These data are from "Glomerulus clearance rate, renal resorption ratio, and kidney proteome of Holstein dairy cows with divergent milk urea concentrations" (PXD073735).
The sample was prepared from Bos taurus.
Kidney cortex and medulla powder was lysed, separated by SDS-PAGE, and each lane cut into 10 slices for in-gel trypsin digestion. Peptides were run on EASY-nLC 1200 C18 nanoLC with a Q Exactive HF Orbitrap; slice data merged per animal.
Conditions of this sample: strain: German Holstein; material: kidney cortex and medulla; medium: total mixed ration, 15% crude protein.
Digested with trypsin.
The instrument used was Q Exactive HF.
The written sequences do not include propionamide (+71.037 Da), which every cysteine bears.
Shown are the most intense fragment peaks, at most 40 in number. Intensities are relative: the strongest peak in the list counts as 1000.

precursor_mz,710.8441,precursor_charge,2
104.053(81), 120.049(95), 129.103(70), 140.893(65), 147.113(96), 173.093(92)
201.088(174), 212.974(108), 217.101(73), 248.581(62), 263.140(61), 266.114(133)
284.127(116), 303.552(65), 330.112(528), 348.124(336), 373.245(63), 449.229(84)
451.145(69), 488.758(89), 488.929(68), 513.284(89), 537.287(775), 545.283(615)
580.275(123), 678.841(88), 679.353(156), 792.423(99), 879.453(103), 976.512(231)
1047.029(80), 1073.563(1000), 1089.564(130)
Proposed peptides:
  EAM(ox)PPSIVMSSQK	confident
Formula: C59H101N15O21S2 | Calculated monoisotopic mass: 1419.6738 Da | Precursor error: -0.1 ppm | Backbone bonds with an ion: 9 of 12 | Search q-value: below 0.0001 | Organism: Bos taurus
Fragment matches: [(147.113, "y1"), (449.229, "y4"), (580.275, "y5"), (679.353, "y6"), (792.423, "y7"), (879.453, "y8"), (976.512, "y9"), (488.758, "y9(2+)"), (1073.563, "y10"), (537.287, "y10(2+)"), (201.088, "b2"), (348.124, "b3"), (129.103, "y1-18"), (330.112, "b3-18"), (173.093, "a2"), (678.841, "p-64(2+)"), (104.053, "immonium M")]